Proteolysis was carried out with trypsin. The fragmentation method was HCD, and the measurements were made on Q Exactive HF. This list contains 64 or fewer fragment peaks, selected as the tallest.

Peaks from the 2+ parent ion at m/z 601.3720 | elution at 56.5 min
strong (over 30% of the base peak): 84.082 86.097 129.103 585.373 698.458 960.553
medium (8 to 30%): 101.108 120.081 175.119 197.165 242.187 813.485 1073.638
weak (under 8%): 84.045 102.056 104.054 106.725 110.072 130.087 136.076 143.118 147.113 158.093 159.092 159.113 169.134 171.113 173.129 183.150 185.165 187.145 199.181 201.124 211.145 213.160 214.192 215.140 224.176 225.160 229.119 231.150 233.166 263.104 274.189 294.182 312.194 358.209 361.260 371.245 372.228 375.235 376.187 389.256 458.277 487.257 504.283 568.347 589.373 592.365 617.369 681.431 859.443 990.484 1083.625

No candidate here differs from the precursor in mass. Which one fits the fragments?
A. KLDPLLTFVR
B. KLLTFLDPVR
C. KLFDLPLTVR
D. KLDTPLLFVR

C, which is KLFDLPLTVR.

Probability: 99%
Fragment matches: {"84.082": "immonium K-17", "86.097": "immonium L/I", "101.108": "a1", "120.081": "immonium F", "158.093": "y1-17", "173.129": "int TV-28", "175.119": "y1", "183.150": "int LP-28", "187.145": "int LT-28", "201.124": "int TV", "211.145": "int LP", "214.192": "a2", "215.140": "int LT", "224.176": "b2-18", "225.160": "b2-17", "229.119": "int DL", "242.187": "b2", "263.104": "int FD", "274.189": "y2", "294.182": "int PLT-18", "312.194": "int PLT", "358.209": "y3-17", "361.260": "a3", "371.245": "b3-18", "372.228": "b3-17", "375.235": "y3", "376.187": "int LFD", "389.256": "b3", "487.257": "b4-17", "504.283": "b4", "568.347": "y5-17", "585.373": "y5", "589.373": "a5", "592.365": "p-18(2+)", "617.369": "b5", "681.431": "y6-17", "698.458": "y6", "813.485": "y7", "960.553": "y8", "1073.638": "y9"}